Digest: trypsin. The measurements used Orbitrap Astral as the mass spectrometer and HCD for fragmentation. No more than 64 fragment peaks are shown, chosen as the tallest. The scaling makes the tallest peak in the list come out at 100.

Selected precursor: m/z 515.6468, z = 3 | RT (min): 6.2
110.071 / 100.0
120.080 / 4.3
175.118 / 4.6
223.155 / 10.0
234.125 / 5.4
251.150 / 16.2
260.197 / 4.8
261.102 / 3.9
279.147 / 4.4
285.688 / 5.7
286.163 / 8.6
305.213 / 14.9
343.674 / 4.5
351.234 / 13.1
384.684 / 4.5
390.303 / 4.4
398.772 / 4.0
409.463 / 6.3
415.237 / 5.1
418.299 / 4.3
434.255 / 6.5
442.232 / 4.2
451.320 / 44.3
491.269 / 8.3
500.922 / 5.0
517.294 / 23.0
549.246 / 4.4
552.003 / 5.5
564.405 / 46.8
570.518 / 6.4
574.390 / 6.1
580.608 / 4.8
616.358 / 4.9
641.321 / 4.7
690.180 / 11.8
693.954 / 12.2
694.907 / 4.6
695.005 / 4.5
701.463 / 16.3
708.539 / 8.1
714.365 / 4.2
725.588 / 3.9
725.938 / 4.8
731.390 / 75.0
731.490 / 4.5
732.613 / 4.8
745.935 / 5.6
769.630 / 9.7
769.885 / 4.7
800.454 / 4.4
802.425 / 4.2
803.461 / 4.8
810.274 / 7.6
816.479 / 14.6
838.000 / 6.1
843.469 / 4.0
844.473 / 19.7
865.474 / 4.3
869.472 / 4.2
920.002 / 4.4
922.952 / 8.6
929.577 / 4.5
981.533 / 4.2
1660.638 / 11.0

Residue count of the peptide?
Its length is 8 residues.

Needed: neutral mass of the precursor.
1543.919 Da, from (m/z − 1.00728) × 3.

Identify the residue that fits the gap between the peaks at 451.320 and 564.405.
The match is leucine or isoleucine (L/I): gap 113.085, residue mass 113.084.

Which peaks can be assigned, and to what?
451.320 = y1 +K[TMTpro], 564.405 = y2 +L, 701.463 = y3 +H, 351.234 = y3++, 929.577 = y5 +DL, 517.294 = b2 +[TMTpro]-PD, 616.358 = b3 +V, 731.390 = b4 +D, 844.473 = b5 +L, 981.533 = b6 +H, 491.269 = b6++, 816.479 = a5, 223.155 = int. LH-CO, 251.150 = int. LH, 110.071 = imm. H, 305.213 = whole tag

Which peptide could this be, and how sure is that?
[TMTpro]-PDVDLHLK[TMTpro], probability 99%

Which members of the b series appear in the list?
b2, b3, b4, b5 and b6.

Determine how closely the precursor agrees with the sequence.
Since the calculated m/z is 515.6479, the error works out to -2.2 ppm.

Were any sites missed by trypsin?
Zero.

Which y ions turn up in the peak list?
y1, y2, y3 and y5.